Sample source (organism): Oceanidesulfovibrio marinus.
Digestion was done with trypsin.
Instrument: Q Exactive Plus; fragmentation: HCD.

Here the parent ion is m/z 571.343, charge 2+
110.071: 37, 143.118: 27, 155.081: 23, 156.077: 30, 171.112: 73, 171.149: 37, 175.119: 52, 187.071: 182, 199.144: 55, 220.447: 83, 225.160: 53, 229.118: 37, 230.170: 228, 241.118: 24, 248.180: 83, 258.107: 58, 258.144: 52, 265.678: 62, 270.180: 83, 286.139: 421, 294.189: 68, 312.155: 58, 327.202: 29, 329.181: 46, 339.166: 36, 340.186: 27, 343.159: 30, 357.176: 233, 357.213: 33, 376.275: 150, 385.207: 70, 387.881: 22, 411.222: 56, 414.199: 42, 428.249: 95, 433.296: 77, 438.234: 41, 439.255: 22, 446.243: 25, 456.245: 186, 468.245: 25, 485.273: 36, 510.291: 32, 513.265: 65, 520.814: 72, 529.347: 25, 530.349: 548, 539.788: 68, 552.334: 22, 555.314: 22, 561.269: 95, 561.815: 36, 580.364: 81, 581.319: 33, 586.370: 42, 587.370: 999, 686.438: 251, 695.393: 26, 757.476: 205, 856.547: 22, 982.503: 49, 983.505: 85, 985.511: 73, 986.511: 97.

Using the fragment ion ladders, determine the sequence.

The precursor has m/z 571.343 and charge 2+, which gives a neutral mass of 1140.671 Da.

Beginning at water plus a proton (19.018), read the y ions from the C-terminus:
y1 376.275: +357.257 = K(+229.16)
y2 433.296: +57.021 = G
y3 530.349: +97.053 = P
y4 587.370: +57.021 = G
y5 686.438: +99.068 = V
y6 757.476: +71.038 = A
y7 856.547: +99.071 = V
End of the y ladder to MH+: 285.13 = a gap that could be E + R, or V + W

Reading the b ions from the N-terminus, with a proton (1.007) as the start:
b? 187.071: +186.064 = a gap that could be W, or A + D, or E + G
b? 286.139: +99.068 = V
b? 385.207: +99.068 = V
b? 456.245: +71.038 = A
b? 555.314: +99.069 = V

What the steps support is {186.064}VVAVGPGK(tmt); they leave the rest open.

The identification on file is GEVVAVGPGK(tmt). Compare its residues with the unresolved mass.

GE accounts for the 186.064 gap (calc. 186.064).
Its calculated mass is 1140.671 Da, and the precursor gives 1140.671.

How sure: near certain
Peak annotations:
mz,ion
587.370,y(4)
530.349,y(3)
286.139,b(3)
686.438,y(5)
230.170,tag ion
757.476,y(6)
456.245,b(5)
187.071,b(2)
376.275,y(1)
428.249,a(5)
270.180,int(VVA)
433.296,y(2)
171.112,int(VA)
385.207,b(4)
199.144,int(VV)
258.144,a(3)
438.234,b(5)-H2O
171.149,int(VV-CO)
229.118,int(EV)
357.213,a(4)
327.202,int(VAVG)
143.118,int(VA-CO)
155.081,int(GP)
856.547,y(7)
555.314,b(6)